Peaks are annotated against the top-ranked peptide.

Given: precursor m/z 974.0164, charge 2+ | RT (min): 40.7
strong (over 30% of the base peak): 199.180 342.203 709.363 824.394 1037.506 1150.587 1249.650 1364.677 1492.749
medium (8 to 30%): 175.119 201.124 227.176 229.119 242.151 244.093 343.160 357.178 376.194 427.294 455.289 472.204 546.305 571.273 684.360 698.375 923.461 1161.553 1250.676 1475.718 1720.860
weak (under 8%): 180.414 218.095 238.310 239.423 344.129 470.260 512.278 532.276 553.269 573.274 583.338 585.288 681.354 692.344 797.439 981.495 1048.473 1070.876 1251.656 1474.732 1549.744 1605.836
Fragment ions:
mz,ion
175.119,y1
199.180,a2
201.124,internal ID-CO
227.176,b2
229.119,internal ID
242.151,internal IQ
244.093,internal QD
342.203,b3
343.160,internal QDV
357.178,internal DIQ
376.194,y3
427.294,a4
455.289,b4
470.260,internal IDIQ
472.204,internal DIQD
546.305,y5
583.338,b5
681.354,b6-NH3
692.344,y6-NH3
698.375,b6
709.363,y6
797.439,b7
824.394,y7
923.461,y8
1037.506,y9
1150.587,y10
1249.650,y11
1364.677,y12
1474.732,y13-H2O
1475.718,y13-NH3
1492.749,y13
1605.836,y14
1720.860,y15
Assignment: LIDIQDVINVDYGLNSR
ID confidence: 0.99
Chemical formula: C85H139N23O29
Share of listed intensity explained: 84%
Bonds covered: 13 of 16
Measured neutral mass: 1946.018 Da
Order not shown by the fragments: G13-L14, N15-S16

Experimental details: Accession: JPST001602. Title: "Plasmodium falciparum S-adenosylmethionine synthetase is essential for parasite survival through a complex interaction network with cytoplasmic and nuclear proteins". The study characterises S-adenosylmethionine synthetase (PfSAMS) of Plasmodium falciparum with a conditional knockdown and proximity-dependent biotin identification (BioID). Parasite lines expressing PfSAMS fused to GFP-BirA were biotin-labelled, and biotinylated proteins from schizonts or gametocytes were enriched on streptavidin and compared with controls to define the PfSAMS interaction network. Experimental condition: organism: Plasmodium falciparum; strain: NF54; extract: streptavidin pull-down of biotinylated proteins; method: nanoLC-MS/MS Orbitrap Exploris 480 DDA positive mode. The protein sample was treated with trypsin for digestion. Fragmentation by HCD.